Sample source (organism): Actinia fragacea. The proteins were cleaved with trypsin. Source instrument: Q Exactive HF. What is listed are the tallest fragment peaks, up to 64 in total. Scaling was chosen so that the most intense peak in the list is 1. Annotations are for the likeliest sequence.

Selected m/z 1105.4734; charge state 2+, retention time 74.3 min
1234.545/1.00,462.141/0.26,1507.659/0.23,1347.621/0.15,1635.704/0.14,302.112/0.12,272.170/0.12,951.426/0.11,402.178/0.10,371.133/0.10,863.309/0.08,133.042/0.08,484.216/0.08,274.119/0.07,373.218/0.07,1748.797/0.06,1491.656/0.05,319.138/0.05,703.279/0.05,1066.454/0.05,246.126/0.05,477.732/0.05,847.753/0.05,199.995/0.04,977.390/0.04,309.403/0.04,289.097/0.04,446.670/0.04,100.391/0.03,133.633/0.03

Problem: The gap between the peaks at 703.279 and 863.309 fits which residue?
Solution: The observed gap, 160.030, agrees with the residue mass of cysteine (C) with carbamidomethylation, 160.031.

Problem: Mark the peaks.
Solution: 272.170 = y2 +PR | 373.218 = y3 +T | 951.426 = y8 | 1066.454 = y9 +D | 1234.545 = y11 +PA | 1347.621 = y12 +L | 1507.659 = y13 +C[Carbamidomethyl] | 1635.704 = y14 +Q | 1748.797 = y15 +L | 302.112 = b2 +DW | 462.141 = b3 +C[Carbamidomethyl] | 703.279 = b5 +LQ | 863.309 = b6 +C[Carbamidomethyl] | 274.119 = a2 | 289.097 = internal QC[Carbamidomethyl] | 402.178 = internal C[Carbamidomethyl]LQ | 133.042 = imm(C(cam))

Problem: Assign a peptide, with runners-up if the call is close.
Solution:
1. DWC[Carbamidomethyl]LQC[Carbamidomethyl]LPADSMSSWTPR, near certain

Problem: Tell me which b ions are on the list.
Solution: b2, b3, b5 and b6.